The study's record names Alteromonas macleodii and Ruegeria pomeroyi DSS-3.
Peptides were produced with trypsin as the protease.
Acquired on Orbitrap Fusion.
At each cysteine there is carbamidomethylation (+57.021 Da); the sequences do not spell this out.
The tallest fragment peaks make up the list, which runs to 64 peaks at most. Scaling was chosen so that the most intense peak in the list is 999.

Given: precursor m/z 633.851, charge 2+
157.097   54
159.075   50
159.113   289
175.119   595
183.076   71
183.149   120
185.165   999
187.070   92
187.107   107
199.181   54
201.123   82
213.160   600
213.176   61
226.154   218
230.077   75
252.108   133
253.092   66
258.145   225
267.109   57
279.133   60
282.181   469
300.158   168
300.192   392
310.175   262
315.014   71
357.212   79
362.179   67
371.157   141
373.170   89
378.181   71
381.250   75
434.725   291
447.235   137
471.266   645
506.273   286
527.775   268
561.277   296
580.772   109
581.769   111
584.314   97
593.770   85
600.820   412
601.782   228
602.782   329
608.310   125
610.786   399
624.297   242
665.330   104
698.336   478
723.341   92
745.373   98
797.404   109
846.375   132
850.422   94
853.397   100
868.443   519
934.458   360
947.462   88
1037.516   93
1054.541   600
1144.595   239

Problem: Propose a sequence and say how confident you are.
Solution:
1. VLSVAVHNHYK (secure)

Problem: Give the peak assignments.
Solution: internal SV-CO at 159.113, a2 at 185.165, internal SV at 187.107, internal LS at 201.123, b2 at 213.160, internal HN at 252.108, internal SVA at 258.145, b3-H2O at 282.181, b3 at 300.192, y2 at 310.175, internal SVAV at 357.212, b4-H2O at 381.250, y7++ at 434.725, y3 at 447.235, y9++ at 527.775, y4 at 561.277, y10++ at 584.314, y5 at 698.336, y6 at 797.404, y7 at 868.443, y9-NH3 at 1037.516, y9 at 1054.541

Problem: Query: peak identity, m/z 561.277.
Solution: m/z 561.277 is y4: the last 4 residues (NHYK), charge 1+.